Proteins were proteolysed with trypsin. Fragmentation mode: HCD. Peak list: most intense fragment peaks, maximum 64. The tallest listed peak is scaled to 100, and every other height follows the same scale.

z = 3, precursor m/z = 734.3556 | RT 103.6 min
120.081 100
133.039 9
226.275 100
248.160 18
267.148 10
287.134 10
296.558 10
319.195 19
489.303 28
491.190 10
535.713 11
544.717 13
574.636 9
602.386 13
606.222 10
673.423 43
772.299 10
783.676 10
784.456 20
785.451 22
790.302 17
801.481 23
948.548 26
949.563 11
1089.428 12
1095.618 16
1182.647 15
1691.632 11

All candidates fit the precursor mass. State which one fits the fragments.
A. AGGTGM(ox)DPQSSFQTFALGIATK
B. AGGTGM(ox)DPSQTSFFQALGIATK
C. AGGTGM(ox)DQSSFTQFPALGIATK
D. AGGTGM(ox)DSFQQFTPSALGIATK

B
b and y ions that find a matching peak: 8 for A, 13 for B, 8 for C and 8 for D.

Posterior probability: 0.99
Annotation: immonium F = 120.081, y7 = 673.423, y5 = 489.303, y9 = 948.548, y8 = 801.481, y8-NH3 = 784.456, y3 = 319.195, y2 = 248.160, b9 = 790.302, y10 = 1095.618, y11 = 1182.647, y6 = 602.386, b6 = 491.190, b7 = 606.222, b9-H2O = 772.299, b4 = 287.134